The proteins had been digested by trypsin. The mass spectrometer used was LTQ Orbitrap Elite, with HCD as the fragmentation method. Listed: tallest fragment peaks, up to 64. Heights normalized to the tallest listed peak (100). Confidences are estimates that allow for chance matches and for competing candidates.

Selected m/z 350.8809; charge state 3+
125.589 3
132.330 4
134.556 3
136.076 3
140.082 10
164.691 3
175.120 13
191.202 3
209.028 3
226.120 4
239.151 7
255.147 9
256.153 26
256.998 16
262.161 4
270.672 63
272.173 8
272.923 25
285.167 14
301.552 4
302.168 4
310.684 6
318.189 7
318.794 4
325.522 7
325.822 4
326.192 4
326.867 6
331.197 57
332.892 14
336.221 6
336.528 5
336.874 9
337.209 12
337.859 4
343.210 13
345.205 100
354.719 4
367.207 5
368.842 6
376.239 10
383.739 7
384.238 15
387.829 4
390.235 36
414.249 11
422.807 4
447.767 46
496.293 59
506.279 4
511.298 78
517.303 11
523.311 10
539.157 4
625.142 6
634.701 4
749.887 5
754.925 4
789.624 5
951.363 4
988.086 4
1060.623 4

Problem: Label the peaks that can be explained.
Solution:
- prec-NH3³⁺, 345.205
- y(5), 511.298
- b(4)²⁺, 270.672
- y(8)²⁺, 447.767
- b(7)²⁺, 390.235
- y(5)²⁺, 256.153
- b(3), 384.238
- b(2), 285.167
- y(3), 343.210
- y(1), 175.120
- y(4), 414.249
- b(4)-NH3, 523.311
- y(2)-NH3, 255.147
- y(2), 272.173
- y(7)²⁺, 383.739
- b(5)-NH3²⁺, 310.684
- b(3)-NH3, 367.207
- b(6)²⁺, 354.719
- b(4)-NH3²⁺, 262.161

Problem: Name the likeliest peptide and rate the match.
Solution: RQVRPAAPR
ID confidence: almost certain, 99%

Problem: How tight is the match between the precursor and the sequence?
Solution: The m/z should be 350.8808 in theory, so the error is +0.2 ppm.